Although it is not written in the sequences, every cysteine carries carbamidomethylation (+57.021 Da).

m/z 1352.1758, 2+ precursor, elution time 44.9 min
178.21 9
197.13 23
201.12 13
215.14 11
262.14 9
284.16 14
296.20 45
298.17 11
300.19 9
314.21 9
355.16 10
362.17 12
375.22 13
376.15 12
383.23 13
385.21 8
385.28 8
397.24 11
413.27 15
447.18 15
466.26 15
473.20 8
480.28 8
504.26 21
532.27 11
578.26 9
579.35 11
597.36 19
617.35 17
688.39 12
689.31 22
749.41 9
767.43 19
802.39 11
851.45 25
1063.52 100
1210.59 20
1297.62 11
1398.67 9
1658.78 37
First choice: ITVVTTSTIEPYTSFPDYALELDK, 99%
Molecular formula: C124H191N25O42
Theoretical neutral mass: 2702.3578 Da
Error: -7.7 ppm
Backbone bonds with an ion: 14 of 23
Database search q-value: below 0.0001
Source protein: TPM domain-containing protein (Fjoh_4683, A5FAT1)
Residues: 73-96
Species: Flavobacterium johnsoniae
Order not shown by the fragments: I1-T2, T5-E10, P11-Y12, P16-D17, D23-K24
Fragment assignments: y2 at 262.14, y3 at 375.22, y4 at 504.26, y5 at 617.35, y6 at 688.39, y7 at 851.45, y9 at 1063.52, y10 at 1210.59, y11 at 1297.62, y12 at 1398.67, y14 at 1658.78, b2 at 215.14, b3 at 314.21, b4 at 413.27, b2-H2O at 197.13, b3-H2O at 296.20, b6-H2O at 597.36, a4 at 385.28, internal TV at 201.12, internal TVV at 300.19, internal PYT at 362.17, internal PDY at 376.15, internal SFPD at 447.18, internal PDYALE at 689.31

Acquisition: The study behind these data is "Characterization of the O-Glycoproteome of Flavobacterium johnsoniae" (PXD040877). Sample organism: Flavobacterium johnsoniae UW101. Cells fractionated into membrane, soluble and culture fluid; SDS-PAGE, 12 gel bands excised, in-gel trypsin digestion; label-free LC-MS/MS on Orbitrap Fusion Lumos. Sample conditions: strain: UW101; material: soluble fraction; extract: SDS-PAGE gel bands, trypsin digest. Protease used: trypsin. Acquisition instrument: Orbitrap Fusion Lumos.